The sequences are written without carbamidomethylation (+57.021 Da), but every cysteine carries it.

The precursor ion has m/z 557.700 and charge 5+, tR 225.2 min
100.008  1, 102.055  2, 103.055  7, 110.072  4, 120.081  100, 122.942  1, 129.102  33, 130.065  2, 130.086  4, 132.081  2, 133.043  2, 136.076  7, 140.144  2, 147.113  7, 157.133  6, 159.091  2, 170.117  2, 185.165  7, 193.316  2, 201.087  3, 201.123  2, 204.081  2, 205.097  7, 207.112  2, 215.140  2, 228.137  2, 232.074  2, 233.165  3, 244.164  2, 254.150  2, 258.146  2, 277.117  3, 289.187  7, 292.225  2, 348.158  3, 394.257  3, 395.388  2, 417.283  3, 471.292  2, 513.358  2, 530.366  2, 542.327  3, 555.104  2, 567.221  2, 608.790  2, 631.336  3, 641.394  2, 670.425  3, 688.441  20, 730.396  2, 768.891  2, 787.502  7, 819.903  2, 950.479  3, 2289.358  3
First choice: FGVLFRDDKCAN[+0.9840]LFEALVGTLKAAK (confidence 70%); alternatively FGVLFRDDKCANLFEALVGTLKAAK as its M+1 isotope (confidence 20%)
Source protein: Costars family protein ABRACL (ABRACL, Q9P1F3); Residues: 30-54; Organism: Homo sapiens; Precursor neutral mass: 2783.464 Da
Identified fragments (top candidate): y1 = 147.113; y3 = 289.187; y4 = 417.283; y5 = 530.366; y7 = 688.441; y8 = 787.502; y8(2+) = 394.257; b2 = 205.097; b8 = 950.479; y1-H2O = 129.102; y1-NH3 = 130.086; y2-NH3 = 201.123; y7-H2O = 670.425; y11-NH3(2+) = 542.327; internal EA = 201.087; internal CA-CO = 204.081; internal TL = 215.140; internal CA = 232.074; internal VGT = 258.146; internal FE = 277.117; internal FEA = 348.158; immonium E = 102.055; immonium F = 120.081; immonium C(cam) = 133.043

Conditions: The sample comes from Homo sapiens. Sample details: material: peripheral blood mononuclear cells; treatment: inflammatory stimulation; extract: cytoplasmic protein fraction; method: Q Exactive, shotgun LC-MS/MS. Proteins were cut into peptides with trypsin. Ions fragmented via HCD.